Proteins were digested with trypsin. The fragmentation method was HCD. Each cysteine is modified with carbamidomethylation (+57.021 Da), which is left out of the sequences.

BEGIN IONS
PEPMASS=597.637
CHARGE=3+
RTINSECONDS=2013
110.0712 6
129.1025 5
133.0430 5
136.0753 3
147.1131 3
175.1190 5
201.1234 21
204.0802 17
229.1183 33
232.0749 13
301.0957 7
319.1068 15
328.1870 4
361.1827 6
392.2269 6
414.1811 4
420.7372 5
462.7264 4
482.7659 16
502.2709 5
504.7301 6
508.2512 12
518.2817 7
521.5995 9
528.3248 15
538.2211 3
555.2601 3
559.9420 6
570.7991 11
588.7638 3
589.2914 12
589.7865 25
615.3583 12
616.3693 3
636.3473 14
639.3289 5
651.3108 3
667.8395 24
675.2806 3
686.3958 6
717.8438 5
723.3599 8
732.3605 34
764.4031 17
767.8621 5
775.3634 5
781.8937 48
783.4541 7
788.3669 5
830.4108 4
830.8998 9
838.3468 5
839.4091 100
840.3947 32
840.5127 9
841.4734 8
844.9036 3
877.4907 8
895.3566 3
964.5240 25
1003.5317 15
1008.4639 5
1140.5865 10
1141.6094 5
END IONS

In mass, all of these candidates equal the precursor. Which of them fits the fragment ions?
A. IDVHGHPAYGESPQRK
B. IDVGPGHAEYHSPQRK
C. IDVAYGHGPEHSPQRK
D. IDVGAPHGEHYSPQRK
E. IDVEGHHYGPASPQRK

Option E. Matching b and y ions: 9 for A, 9 for B, 9 for C, 9 for D and 22 for E.

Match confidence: very strong
Explained peaks: 110.0712 = H immonium, 129.1025 = y1-18, 136.0753 = Y immonium, 147.1131 = y1, 201.1234 = a2, 229.1183 = b2, 328.1870 = b3, 392.2269 = y7^2, 420.7372 = y8^2, 502.2709 = y9^2, 504.7301 = b9^2, 521.5995 = y14^3, 528.3248 = y4, 559.9420 = y15^3, 570.7991 = y10^2, 615.3583 = y5, 639.3289 = y11^2, 651.3108 = b6, 667.8395 = y12^2, 686.3958 = y6, 723.3599 = y13-18^2, 732.3605 = y13^2, 781.8937 = y14^2, 783.4541 = y7, 788.3669 = b7, 830.4108 = y15-18^2, 830.8998 = y15-17^2, 839.4091 = y15^2, 1003.5317 = y9, 1008.4639 = b9, 1140.5865 = y10